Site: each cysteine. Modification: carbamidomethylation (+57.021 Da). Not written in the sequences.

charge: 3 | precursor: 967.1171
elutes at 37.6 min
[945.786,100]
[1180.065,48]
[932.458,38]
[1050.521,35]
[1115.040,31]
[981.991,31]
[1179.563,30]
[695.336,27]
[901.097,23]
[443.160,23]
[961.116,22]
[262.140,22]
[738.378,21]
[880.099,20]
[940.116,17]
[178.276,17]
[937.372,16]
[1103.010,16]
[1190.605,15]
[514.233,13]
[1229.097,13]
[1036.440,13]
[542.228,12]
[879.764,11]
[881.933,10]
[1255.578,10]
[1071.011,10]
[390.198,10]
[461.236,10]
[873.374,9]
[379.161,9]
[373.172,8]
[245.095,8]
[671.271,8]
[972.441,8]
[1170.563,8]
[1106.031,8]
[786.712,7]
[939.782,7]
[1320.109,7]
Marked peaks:
262.140 y2
390.198 y3
461.236 y4
695.336 y6
1190.605 y11
738.378 y13++
881.933 y16++
932.458 y17++
981.991 y18++
1050.521 y19++
1115.040 y20++
1179.563 y21++
1229.097 y22++
901.097 y24+++
443.160 b4
542.228 b5
671.271 b6
937.372 b8
1036.440 b9
1103.010 b20++
1255.578 b23++
373.172 y3-NH3
1106.031 y20-H2O++
1170.563 y21-H2O++
379.161 b4-CH4SO
873.374 b8-CH4SO
972.441 b9-CH4SO
514.233 a5
945.786 parent-CH4SO+++
961.116 parent-H2O+++
245.095 int(PM(ox))
1180.065 y21++ isotope
Suggested sequence: (pyro)-QSPM(ox)VEEHVTSAEERPIVADSFAQDK (99%)
Theoretical neutral mass: 2898.3342 Da
Matched intensity: 87%
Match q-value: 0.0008
From protein: Chromosome segregation in meiosis protein 3 (CSM3, Q04659)
Protein positions: 155-180
Precursor neutral mass: 2898.329 Da

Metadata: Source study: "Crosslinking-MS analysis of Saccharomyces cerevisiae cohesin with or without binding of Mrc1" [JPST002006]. The biological material was derived from Saccharomyces cerevisiae. Experimental condition: material: purified proteins (cohesin, Tof1-Csm3, Chl1); treatment: with Mrc1; extract: size exclusion chromatography crosslink enrichment; fraction: SEC fraction 7. The proteins were cleaved with trypsin. Analysis was carried out on Orbitrap Fusion Lumos.